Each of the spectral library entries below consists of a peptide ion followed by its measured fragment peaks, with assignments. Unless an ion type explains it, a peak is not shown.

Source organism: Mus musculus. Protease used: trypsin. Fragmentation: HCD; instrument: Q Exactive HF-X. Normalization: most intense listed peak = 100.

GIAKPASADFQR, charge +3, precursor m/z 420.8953
120.08 17 F immonium
143.12 100 a2
171.11 18 b2
175.12 28 y1
303.18 12 y2
446.22 31 y8²⁺
450.25 28 y3
636.31 9 y5
723.34 16 y6
794.38 8 y7
891.43 36 y8
Match confidence: very strong, 99%

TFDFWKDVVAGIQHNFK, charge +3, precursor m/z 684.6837
110.07 15 H immonium
120.08 33 F immonium
129.10 26 y1-H2O
147.11 12 y1
159.09 17 W immonium
221.13 100 a2
249.12 23 b2
327.20 13 internal-VVAG
364.15 28 b3
408.23 12 y3
422.23 12 y7²⁺
457.75 16 y8²⁺
545.28 22 y4
656.32 9 y5-NH3
673.34 13 y5
678.38 9 y12²⁺
678.88 10 y12²⁺ 13C
843.45 32 y7
902.46 29 y15²⁺
902.96 35 y15²⁺ 13C
914.49 47 y8
940.42 13 b7
1013.56 10 y9
1039.49 28 b8
1227.67 10 y11
Match confidence: very strong, 99%

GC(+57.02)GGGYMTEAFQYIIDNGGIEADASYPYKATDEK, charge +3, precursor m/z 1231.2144
129.10 16 y1-H2O
136.08 27 Y immonium
218.06 31 b2
258.15 24 y2-H2O
276.16 52 y2
391.18 17 y3
534.18 23 b6-H2O
552.19 35 b6
563.27 23 y5
636.82 16 y11²⁺
665.21 15 b7-H2O
683.23 21 b7
691.36 17 y6
794.36 17 y14²⁺
951.48 100 y8
964.95 27 y18²⁺
1022.46 39 y19²⁺
1079.00 40 y20²⁺
1114.54 20 y9
1135.54 34 y21²⁺
1217.07 28 y22²⁺
1272.61 42 y11
1354.64 24 y24²⁺
1387.64 20 y12
1390.16 26 y25²⁺
1454.67 23 y26²⁺
1505.20 28 y27²⁺
1505.70 75 y27²⁺ 13C
1570.71 32 y28²⁺
Match confidence: very strong, 99%